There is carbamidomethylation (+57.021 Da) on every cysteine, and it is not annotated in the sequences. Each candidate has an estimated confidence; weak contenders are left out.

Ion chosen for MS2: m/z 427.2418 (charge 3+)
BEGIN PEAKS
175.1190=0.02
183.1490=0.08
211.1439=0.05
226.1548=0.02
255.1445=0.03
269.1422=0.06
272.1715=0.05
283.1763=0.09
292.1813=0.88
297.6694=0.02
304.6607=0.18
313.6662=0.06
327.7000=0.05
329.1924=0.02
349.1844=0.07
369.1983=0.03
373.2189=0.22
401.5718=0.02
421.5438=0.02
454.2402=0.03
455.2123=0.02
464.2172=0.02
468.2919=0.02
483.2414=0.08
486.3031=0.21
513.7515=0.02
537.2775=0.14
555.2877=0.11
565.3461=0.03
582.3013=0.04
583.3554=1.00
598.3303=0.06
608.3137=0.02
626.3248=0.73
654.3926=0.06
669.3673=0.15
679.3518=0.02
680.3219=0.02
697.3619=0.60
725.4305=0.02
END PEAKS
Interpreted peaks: 175.1190 [y1]; 183.1490 [int(PL-CO)]; 211.1439 [int(PL)]; 255.1445 [y2-NH3]; 269.1422 [b5-H2O 2+]; 272.1715 [y2]; 283.1763 [y5-H2O 2+]; 292.1813 [y5 2+]; 304.6607 [b6-H2O 2+]; 313.6662 [b6 2+]; 327.7000 [y6 2+]; 349.1844 [b7 2+]; 373.2189 [y3]; 454.2402 [b4]; 468.2919 [y4-H2O]; 486.3031 [y4]; 537.2775 [b5-H2O]; 555.2877 [b5]; 565.3461 [y5-H2O]; 583.3554 [y5]; 598.3303 [a6]; 608.3137 [b6-H2O]; 626.3248 [b6]; 654.3926 [y6]; 669.3673 [a7]; 679.3518 [b7-H2O]; 697.3619 [b7]; 725.4305 [y7]
ID: RPEATAAPLTPR (99%)
Mods: none
Monoisotopic mass: 1278.7044 Da
Error: -0.7 ppm
Intensity explained: 94%
Bond coverage: 8 of 11
Residues whose order the peaks leave open: R1-A4

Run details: The sample: run type: standard. These are HCD spectra. Material: synthetic peptides.